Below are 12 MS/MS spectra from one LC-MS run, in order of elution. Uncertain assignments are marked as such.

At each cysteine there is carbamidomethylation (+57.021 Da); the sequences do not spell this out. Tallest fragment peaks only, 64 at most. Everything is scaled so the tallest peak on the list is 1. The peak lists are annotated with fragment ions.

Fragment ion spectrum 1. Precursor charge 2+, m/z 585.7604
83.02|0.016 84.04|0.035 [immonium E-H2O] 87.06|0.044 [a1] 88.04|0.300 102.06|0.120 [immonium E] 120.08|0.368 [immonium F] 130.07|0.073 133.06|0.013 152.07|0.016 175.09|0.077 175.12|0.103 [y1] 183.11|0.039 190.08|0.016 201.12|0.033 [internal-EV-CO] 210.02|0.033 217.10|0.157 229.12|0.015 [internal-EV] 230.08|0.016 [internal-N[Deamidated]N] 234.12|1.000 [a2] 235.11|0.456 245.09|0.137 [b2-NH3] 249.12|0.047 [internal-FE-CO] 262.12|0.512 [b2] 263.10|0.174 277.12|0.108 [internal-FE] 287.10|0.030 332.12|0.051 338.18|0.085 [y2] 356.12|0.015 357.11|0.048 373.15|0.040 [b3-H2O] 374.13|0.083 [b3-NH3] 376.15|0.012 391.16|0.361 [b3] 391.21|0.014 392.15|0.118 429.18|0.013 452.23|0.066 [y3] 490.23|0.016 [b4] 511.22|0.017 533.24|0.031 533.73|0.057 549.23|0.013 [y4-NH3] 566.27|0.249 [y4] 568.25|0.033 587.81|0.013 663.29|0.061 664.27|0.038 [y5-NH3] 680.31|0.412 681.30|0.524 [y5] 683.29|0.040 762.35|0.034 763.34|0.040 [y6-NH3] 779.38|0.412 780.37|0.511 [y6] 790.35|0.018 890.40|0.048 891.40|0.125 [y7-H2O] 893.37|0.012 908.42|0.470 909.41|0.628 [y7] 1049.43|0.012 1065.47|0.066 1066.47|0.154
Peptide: NFEVN[Deamidated]NNYR (0.98)
Measured neutral mass: 1169.506 Da

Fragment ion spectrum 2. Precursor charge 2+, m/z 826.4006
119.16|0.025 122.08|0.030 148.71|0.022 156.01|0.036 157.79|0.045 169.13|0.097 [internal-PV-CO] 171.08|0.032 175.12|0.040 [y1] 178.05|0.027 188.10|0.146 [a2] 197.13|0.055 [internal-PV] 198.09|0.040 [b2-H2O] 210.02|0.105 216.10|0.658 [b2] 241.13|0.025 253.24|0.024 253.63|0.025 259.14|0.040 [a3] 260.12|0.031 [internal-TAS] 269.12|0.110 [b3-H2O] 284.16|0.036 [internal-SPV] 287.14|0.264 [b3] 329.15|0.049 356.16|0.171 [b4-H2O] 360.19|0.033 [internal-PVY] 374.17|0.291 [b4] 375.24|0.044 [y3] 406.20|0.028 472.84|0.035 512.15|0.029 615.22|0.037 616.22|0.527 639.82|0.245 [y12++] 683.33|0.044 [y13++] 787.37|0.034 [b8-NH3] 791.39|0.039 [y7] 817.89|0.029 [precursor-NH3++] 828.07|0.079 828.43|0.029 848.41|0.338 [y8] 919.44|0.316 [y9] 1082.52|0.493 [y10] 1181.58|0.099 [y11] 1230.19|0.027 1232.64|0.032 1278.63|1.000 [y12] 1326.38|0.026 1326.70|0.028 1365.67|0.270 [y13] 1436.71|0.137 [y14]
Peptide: NTASPVYAGS[Formyl]TAESLR (0.65); NTASPVYAGST[Formyl]AESLR (0.20)
Measured neutral mass: 1650.787 Da

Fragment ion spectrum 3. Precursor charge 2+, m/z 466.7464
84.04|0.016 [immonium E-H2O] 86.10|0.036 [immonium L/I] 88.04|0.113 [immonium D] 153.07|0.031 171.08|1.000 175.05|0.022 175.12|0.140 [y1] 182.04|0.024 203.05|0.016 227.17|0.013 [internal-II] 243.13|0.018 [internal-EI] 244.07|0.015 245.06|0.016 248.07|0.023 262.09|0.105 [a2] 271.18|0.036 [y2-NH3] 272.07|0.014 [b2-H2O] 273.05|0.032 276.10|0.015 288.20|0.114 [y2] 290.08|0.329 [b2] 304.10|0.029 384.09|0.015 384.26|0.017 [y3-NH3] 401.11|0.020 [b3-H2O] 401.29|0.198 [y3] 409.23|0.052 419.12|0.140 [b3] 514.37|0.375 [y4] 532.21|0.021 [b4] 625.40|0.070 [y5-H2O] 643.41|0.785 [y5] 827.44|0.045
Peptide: [Carbamyl]-DMEIILR (0.25)
Measured neutral mass: 931.478 Da

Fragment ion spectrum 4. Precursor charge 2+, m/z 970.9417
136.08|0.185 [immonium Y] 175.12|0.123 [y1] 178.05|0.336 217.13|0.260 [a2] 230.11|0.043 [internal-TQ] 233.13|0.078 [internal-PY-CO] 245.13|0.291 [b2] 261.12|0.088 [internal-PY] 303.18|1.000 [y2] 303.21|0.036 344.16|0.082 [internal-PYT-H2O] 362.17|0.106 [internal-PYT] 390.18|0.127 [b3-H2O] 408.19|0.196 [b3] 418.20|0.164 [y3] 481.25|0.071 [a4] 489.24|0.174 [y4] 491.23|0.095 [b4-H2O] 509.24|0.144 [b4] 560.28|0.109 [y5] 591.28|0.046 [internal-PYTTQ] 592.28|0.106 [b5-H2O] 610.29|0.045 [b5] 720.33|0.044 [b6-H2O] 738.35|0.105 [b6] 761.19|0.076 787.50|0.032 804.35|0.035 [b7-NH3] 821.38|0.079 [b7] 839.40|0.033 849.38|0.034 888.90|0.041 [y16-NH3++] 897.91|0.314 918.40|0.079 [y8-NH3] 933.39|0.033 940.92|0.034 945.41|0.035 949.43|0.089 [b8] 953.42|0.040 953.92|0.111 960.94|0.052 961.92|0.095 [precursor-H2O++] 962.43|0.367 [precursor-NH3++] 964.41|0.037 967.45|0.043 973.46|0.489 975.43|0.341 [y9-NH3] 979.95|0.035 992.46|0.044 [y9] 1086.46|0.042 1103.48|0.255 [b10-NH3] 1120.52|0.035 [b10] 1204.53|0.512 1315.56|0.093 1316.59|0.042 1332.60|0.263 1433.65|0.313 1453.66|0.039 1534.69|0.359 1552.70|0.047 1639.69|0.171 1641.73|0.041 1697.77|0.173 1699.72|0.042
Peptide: FPYTTQT[Dehydrated]QGNNFAADQR (0.75); FPYTT[Dehydrated]QTQGNNFAADQR (0.10)
Measured neutral mass: 1939.869 Da

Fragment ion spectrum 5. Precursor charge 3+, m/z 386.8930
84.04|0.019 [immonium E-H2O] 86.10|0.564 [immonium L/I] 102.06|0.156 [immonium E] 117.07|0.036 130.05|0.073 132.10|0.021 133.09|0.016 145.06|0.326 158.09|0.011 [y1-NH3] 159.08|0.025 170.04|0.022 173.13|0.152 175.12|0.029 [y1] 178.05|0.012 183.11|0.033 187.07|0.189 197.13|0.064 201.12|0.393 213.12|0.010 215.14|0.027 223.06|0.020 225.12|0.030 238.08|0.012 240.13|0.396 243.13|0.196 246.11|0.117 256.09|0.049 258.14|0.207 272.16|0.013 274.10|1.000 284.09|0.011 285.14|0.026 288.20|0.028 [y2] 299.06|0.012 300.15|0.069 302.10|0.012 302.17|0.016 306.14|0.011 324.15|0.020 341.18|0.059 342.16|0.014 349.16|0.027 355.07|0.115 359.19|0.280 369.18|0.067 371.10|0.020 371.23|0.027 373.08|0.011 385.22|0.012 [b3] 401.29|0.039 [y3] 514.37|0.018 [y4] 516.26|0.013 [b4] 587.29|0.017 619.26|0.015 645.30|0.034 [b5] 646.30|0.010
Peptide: LRDMEIILR (0.85)
Measured neutral mass: 1157.657 Da

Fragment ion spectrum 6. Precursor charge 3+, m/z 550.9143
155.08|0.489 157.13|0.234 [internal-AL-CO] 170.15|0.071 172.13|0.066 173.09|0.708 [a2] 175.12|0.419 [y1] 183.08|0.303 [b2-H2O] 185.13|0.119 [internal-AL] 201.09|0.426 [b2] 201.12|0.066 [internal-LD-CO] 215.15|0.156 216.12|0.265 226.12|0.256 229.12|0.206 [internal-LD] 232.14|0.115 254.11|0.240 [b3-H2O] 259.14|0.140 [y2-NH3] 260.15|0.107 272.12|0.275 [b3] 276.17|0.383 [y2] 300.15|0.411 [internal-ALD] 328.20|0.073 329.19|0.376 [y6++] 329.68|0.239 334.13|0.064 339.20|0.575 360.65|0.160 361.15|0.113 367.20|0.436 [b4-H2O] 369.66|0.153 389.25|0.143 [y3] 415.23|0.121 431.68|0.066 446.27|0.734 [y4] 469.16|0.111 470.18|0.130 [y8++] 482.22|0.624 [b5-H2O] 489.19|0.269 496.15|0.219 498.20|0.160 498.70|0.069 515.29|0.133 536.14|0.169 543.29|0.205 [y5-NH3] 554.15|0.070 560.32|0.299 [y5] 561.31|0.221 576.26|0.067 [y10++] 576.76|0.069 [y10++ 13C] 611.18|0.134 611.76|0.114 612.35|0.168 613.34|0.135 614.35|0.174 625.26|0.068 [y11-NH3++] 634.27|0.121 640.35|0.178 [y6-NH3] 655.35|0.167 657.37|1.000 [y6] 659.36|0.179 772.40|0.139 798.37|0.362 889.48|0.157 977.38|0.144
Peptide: EAALDIVNDPNGITR plus an iron(III) ion in place of three protons (+52.911 Da), site not determined (0.90)
Measured neutral mass: 1649.721 Da

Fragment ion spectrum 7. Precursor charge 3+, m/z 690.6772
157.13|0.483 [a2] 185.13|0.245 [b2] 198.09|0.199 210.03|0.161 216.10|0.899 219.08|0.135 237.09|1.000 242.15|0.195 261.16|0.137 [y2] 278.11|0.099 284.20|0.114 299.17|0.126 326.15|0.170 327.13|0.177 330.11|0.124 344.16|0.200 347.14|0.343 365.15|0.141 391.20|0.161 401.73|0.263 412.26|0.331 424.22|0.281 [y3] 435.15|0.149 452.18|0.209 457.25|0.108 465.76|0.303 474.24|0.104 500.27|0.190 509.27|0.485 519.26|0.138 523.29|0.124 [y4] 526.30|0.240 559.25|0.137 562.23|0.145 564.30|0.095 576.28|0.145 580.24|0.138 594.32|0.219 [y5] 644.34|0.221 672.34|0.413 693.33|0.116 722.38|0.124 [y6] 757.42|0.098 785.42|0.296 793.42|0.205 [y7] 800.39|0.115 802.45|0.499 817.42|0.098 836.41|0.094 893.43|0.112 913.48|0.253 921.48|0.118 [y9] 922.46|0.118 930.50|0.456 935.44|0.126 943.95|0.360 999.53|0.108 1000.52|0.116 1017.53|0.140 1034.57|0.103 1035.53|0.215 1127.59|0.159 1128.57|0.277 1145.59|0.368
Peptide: ALTDNAQSLVNGAAQAVYNK + a sodium ion in place of a proton (+21.982 Da) (site open) (0.40)
Measured neutral mass: 2069.010 Da

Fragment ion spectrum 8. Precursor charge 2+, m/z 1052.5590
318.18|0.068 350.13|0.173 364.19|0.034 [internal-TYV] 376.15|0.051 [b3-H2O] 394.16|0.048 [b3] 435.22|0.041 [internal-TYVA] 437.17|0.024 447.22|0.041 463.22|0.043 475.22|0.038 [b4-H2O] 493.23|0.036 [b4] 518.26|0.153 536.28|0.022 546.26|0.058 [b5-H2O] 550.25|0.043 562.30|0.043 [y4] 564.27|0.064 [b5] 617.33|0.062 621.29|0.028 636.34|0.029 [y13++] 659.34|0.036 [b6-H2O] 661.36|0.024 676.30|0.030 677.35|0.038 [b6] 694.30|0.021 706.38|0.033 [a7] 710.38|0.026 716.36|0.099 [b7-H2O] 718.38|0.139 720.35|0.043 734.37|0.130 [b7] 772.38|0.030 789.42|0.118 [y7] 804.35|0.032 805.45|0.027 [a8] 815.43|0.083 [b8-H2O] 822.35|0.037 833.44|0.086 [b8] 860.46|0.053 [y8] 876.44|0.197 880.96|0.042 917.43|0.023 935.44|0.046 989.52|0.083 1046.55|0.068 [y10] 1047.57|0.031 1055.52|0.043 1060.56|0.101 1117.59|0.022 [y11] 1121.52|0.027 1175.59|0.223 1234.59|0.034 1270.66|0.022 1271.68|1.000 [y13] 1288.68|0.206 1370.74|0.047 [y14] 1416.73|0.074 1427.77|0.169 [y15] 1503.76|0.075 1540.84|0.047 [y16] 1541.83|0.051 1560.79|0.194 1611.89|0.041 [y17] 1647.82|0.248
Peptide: ETYVALGVPGASVAAGVQK[Formyl]MK (0.90)
Measured neutral mass: 2103.103 Da

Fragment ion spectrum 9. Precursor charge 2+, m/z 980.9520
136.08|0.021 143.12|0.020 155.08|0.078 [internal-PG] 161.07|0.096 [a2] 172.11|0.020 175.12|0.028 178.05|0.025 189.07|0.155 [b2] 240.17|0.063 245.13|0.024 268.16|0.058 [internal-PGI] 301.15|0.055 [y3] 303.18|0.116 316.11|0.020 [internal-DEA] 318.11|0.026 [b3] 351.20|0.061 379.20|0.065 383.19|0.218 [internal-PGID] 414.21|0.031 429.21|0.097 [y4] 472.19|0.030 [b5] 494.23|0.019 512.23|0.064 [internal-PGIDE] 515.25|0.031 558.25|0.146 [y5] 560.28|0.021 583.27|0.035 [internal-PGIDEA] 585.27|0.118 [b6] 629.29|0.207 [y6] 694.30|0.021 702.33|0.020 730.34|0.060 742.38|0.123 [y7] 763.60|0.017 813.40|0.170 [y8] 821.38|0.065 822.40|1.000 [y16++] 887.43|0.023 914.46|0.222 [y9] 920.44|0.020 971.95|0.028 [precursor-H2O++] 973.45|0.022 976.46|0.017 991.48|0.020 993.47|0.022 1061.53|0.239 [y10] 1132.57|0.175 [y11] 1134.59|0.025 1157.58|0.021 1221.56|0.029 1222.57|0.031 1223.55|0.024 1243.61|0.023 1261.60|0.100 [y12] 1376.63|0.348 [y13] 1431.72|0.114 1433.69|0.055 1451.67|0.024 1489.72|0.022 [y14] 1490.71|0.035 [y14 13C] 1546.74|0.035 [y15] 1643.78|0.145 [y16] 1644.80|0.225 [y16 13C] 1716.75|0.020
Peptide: GMEPGIDEAFTALAEQN[Ammonia-loss]GK (0.70)
Measured neutral mass: 1959.889 Da

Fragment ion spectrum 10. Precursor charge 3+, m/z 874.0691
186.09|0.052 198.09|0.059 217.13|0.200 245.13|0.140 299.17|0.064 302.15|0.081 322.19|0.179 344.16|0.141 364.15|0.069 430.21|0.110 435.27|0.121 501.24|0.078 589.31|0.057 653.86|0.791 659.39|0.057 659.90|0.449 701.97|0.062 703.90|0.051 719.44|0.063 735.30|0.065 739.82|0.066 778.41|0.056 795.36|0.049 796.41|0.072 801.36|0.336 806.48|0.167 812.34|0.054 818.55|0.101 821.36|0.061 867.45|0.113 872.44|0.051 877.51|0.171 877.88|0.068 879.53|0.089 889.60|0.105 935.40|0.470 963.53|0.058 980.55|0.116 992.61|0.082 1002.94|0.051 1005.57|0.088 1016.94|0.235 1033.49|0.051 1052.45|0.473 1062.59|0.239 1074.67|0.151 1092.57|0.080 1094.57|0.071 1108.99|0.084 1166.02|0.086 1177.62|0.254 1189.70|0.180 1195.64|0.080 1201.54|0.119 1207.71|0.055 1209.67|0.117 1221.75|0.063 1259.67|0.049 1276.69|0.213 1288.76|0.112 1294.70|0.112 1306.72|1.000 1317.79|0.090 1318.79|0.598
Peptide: not identified
Measured neutral mass: 2619.185 Da

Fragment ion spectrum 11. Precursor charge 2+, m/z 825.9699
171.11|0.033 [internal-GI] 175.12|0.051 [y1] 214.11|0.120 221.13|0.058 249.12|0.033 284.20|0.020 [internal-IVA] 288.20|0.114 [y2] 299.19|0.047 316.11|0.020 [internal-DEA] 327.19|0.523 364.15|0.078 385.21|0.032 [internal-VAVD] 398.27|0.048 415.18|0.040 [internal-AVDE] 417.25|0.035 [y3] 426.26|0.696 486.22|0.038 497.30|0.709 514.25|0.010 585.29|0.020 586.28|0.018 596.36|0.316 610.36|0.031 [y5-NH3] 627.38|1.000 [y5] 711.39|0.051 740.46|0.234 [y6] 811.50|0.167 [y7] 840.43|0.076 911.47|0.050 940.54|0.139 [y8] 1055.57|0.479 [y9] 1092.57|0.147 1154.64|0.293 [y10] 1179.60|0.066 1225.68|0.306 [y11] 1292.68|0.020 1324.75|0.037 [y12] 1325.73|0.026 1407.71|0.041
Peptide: [Carbamyl]-LGIVAVDEAIPLELR (0.35)
Measured neutral mass: 1649.925 Da

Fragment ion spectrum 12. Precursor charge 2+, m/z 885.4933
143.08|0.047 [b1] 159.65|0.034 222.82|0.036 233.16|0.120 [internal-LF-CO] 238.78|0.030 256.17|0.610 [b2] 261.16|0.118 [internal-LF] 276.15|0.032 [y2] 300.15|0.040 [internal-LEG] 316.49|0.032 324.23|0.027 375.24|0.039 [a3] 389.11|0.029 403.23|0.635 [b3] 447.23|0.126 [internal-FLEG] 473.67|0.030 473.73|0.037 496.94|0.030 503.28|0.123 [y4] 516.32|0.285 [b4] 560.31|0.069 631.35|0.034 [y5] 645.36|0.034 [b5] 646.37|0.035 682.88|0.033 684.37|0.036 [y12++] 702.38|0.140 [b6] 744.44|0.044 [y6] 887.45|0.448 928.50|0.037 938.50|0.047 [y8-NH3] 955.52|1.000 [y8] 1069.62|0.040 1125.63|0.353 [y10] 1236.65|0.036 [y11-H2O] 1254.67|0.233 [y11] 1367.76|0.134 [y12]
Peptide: [Carbamyl]-VLFLEGLPNLQNLEK (0.90)
Measured neutral mass: 1768.972 Da

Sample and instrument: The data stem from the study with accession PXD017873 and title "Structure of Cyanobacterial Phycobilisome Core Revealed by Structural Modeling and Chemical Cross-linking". The sample analysed here came from Synechocystis sp. PCC 6803 substr. GT-S. The study aims to model the structure of the cyanobacterial phycobilisome core and its coupling to the photosystems. Isolated phycobilisome core preparations were cross-linked with an isotope-coded cross-linker, and the cross-links were identified by mass spectrometry. The cross-link restraints were combined with homology modeling. Sample conditions: treatment: BS3 chemical cross-linking. The digesting enzyme was trypsin. What were the spectra measured on? Q Exactive HF.